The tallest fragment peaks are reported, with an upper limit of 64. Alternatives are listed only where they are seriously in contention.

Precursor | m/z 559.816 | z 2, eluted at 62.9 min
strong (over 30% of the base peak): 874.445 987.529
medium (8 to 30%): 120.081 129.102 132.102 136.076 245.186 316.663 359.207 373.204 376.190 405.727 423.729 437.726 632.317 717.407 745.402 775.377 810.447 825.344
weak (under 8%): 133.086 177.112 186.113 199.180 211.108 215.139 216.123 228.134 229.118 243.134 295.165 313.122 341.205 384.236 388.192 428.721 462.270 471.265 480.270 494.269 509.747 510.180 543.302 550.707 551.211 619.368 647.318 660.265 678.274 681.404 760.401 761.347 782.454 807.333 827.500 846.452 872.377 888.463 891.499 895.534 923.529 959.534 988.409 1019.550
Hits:
1. VQRTM[+15.9949]LELI: low
2. VQRTM[+15.9949]LELL: low
The I/L forms fit the peaks equally well.
Peak labels (best match): 132.102 -> y1; 245.186 -> y2; 891.499 -> y7; 1019.550 -> y8; 228.134 -> b2; 384.236 -> b3; 632.317 -> b5; 316.663 -> b5 2+; 745.402 -> b6; 373.204 -> b6 2+; 874.445 -> b7; 437.726 -> b7 2+; 987.529 -> b8; 494.269 -> b8 2+; 827.500 -> y7-CH4SO; 211.108 -> b2-NH3; 681.404 -> b6-CH4SO; 810.447 -> b7-CH4SO; 428.721 -> b7-H2O 2+; 923.529 -> b8-CH4SO; 717.407 -> a6; 846.452 -> a7; 959.534 -> a8; 215.139 -> int(LE-CO); 243.134 -> int(LE)

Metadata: Species: Homo sapiens. Experimental condition: extract: HLA-I bound peptides (immunoprecipitation). The peptides went into the measurement without being digested by a protease. Recorded with HCD fragmentation (instrument: Orbitrap Fusion Lumos).